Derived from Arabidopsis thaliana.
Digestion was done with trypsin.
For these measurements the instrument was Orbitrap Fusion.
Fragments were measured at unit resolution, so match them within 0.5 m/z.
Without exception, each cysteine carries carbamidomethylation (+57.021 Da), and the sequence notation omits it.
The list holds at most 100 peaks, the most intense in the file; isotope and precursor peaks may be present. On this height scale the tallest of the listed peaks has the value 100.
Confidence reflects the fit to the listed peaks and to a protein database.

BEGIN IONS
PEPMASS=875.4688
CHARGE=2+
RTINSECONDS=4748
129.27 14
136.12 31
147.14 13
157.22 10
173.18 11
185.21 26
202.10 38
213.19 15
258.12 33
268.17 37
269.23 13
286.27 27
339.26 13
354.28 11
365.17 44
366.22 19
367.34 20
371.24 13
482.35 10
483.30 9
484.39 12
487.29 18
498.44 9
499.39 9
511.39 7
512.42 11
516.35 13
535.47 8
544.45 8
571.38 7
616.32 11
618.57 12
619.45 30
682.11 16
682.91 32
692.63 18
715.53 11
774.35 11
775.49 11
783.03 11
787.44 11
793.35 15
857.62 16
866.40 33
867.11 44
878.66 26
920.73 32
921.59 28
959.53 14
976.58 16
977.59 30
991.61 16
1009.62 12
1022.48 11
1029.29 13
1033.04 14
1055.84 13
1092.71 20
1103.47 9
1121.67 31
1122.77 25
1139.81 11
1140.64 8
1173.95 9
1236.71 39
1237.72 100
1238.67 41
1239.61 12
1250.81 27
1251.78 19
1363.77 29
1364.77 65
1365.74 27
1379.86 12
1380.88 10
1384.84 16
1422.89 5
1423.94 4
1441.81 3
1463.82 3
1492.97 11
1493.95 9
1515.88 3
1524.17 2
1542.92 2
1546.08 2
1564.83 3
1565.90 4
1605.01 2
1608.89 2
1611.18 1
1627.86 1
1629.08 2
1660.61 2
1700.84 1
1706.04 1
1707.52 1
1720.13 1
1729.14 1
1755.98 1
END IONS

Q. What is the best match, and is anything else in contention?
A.
1. QELEGTTIYLDVLQK | high

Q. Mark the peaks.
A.
| m/z | ion |
|---|---|
| 866.40 | parent-H2O 2+ |
| 258.12 | b2 |
| 136.12 | Imm-Y |
| 1250.81 | y11 |
| 878.66 | y7 |
| 1092.71 | y9 |
| 1251.78 | y11 isotope |
| 487.29 | y4 |
| 991.61 | y8 |
| 129.27 | y1-H2O |
| 147.14 | y1 |
| 371.24 | b3 |
| 1379.86 | y12 |
| 1492.97 | y13 |
| 715.53 | y6 |
| 354.28 | b3-NH3 |
| 482.35 | b4-H2O |
| 1380.88 | y12 isotope |
| 1493.95 | y13 isotope |

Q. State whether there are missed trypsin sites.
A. Count: 0.